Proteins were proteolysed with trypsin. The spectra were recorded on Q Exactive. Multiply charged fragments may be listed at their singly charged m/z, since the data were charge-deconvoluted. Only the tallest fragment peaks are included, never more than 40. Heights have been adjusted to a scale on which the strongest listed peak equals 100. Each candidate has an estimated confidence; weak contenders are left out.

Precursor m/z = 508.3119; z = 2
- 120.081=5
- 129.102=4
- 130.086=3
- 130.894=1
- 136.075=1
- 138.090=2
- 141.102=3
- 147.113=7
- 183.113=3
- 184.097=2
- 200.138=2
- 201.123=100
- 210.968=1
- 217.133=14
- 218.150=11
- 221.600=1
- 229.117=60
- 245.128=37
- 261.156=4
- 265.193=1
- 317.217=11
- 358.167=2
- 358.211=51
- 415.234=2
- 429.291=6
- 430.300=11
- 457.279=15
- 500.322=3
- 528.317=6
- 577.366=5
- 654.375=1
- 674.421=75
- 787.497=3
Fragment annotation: 147.113 -> y1; 218.150 -> y2; 317.217 -> y3; 430.300 -> y4; 577.366 -> y5; 674.421 -> y6; 787.497 -> y7; 229.117 -> b2; 129.102 -> y1-H2O; 130.086 -> y1-NH3; 200.138 -> y2-H2O; 201.123 -> a2; 217.133 -> internal PF-CO; 245.128 -> internal PF; 358.211 -> internal IPF; 457.279 -> internal PFLV; 528.317 -> internal PFLVA; 120.081 -> immonium F
Candidate sequences:
#1 DLIPFLVAK (very high)
Modified residues: none; Formula: C50H82N10O12; Calculated monoisotopic mass: 1014.6114 Da; Explained intensity: 93%